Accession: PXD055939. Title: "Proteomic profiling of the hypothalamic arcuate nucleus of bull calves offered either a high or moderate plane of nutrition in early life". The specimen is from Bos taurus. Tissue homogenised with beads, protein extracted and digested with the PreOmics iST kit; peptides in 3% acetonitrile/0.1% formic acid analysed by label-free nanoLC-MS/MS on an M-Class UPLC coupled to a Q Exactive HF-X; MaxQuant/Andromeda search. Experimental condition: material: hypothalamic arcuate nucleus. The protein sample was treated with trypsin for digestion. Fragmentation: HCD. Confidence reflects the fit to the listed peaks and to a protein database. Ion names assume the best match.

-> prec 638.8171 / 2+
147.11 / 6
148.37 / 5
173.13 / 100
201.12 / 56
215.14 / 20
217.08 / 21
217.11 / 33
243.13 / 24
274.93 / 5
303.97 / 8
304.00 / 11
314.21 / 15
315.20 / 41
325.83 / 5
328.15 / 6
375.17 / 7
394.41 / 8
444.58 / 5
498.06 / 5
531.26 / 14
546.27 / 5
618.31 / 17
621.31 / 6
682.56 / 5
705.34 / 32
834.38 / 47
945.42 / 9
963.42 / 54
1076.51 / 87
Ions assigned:
y1: 147.11
a2: 173.13
b2: 201.12
int LE-CO: 215.14
int LE: 243.13
b3: 314.21
y3: 315.20
y6: 618.31
y7: 705.34
y8: 834.38
y9-H2O: 945.42
y9: 963.42
y10: 1076.51
Suggested sequence: TVLEESSSEPAK
Confidence in the match: 99%
Calculated mass: 1275.6194 Da; Intensity explained: 77%; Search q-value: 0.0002; From protein: Proenkephalin-B (PDYN, Q95104); Measured neutral mass: 1275.620 Da